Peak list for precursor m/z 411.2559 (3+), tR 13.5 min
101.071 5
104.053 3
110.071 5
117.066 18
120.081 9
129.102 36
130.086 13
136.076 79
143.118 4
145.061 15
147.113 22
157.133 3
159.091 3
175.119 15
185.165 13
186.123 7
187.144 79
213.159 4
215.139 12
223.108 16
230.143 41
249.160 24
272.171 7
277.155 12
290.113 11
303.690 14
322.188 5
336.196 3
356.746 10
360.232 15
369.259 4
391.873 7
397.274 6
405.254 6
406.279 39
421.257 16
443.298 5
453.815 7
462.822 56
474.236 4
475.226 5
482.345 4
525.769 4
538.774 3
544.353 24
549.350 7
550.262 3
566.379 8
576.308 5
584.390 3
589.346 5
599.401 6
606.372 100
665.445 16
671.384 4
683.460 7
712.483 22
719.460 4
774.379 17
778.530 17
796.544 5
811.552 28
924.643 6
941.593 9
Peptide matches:
1) GSYLVIRPAKK (prob. 99%)
Elemental formula: C57H98N16O14 | Matched intensity: 42% | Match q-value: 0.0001 | Taxon: Akkermansia muciniphila | Precursor neutral mass: 1230.746 Da
Matched peaks: 147.113 y1; 443.298 y4; 599.401 y5; 712.483 y6; 356.746 y6 2+; 811.552 y7; 406.279 y7 2+; 924.643 y8; 462.822 y8 2+; 544.353 y9 2+; 145.061 b2; 129.102 y1-H2O; 130.086 y1-NH3; 290.113 b3-H2O; 117.066 a2; 405.254 prec-H2O 3+; 369.259 internal VIR; 482.345 internal LVIR; 136.076 Y immonium

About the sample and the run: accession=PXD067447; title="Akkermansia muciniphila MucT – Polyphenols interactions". organism=Akkermansia muciniphila ATCC BAA-835. Conditions of this sample: strain: MucT (ATCC BAA-835); material: cells; medium: basal medium; treatment: vehicle control; time: 21 h. The proteins had been digested by trypsin. Spectra were recorded on Orbitrap Exploris 480 using HCD fragmentation.